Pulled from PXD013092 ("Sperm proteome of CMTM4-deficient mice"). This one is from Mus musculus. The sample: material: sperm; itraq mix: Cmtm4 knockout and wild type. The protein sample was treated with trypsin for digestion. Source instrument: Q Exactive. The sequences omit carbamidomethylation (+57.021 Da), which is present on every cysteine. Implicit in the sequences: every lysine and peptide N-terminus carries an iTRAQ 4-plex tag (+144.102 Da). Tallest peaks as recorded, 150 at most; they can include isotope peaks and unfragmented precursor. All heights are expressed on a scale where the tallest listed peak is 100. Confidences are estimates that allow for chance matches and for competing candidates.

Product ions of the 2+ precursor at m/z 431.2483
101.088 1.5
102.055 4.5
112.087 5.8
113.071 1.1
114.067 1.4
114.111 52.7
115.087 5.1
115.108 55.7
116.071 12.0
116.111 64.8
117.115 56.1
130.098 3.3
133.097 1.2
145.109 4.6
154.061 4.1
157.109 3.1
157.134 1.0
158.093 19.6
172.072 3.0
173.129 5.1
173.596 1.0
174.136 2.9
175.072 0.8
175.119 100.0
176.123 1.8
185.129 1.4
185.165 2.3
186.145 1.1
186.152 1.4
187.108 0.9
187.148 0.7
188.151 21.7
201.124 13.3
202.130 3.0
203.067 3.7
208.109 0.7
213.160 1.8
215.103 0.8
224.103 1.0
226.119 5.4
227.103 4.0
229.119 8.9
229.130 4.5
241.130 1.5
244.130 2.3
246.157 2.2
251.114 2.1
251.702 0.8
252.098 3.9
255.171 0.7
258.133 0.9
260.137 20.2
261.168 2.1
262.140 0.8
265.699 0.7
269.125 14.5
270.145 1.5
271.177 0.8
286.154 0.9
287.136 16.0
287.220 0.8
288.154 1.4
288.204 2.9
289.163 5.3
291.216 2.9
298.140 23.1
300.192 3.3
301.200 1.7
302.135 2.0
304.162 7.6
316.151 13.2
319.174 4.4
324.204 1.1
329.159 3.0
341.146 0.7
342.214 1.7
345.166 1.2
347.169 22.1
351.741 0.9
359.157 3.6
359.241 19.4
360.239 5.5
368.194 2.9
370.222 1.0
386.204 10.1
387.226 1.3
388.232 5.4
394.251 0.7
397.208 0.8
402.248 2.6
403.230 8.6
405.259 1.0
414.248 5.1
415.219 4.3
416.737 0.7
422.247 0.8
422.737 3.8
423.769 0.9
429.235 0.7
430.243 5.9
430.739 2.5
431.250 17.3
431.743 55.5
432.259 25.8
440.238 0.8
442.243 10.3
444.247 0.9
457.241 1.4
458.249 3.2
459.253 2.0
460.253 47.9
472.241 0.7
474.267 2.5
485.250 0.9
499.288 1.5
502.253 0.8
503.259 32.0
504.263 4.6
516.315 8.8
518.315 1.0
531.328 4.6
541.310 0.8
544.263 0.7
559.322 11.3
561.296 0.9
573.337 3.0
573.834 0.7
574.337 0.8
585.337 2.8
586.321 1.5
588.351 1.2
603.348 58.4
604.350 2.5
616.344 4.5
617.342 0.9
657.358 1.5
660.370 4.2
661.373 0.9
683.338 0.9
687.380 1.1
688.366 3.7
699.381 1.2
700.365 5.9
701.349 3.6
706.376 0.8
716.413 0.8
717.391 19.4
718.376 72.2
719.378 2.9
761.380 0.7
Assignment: GSVDLAR
Chance of being right: 99%
Modified residues: only the fixed ones
Mass error: -2.0 ppm
Intensity explained: 43%
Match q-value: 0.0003
Protein match: Monofunctional C1-tetrahydrofolate synthase, mitochondrial (Mthfd1l, Q3V3R1)
Location: 836-842
Residues the ladder does not order: none
Peaks accounted for:
- imm R-NH3, 112.087
- tag reporter, 114.111
- tag reporter, 115.108
- tag reporter, 116.111
- tag reporter, 117.115
- cleaved tag, 145.109
- y1-H2O+, 157.109
- y1-NH3+, 158.093
- a1+, 174.136
- y1+, 175.119
- y1+ M+1, 176.123
- b1+, 202.130
- y2-NH3+, 229.130
- y2+, 246.157
- a2+, 261.168
- b2+, 289.163
- internal SVD, 302.135
- y3-NH3+, 342.214
- y3+, 359.241
- a3+, 360.239
- b3-H2O+, 370.222
- b3+, 388.232
- internal SVDL, 415.219
- precursor-H2O++, 422.247
- precursor-NH3++, 422.737
- precursor++, 431.250
- y4-NH3+, 457.241
- y4+, 474.267
- b4-H2O+, 485.250
- b4+, 503.259
- b4+ M+1, 504.263
- y5+, 573.337
- y5+ M+1, 574.337
- a5+, 588.351
- b5+, 616.344
- b5+ M+1, 617.342
- y6+, 660.370
- y6+ M+1, 661.373
- b6+, 687.380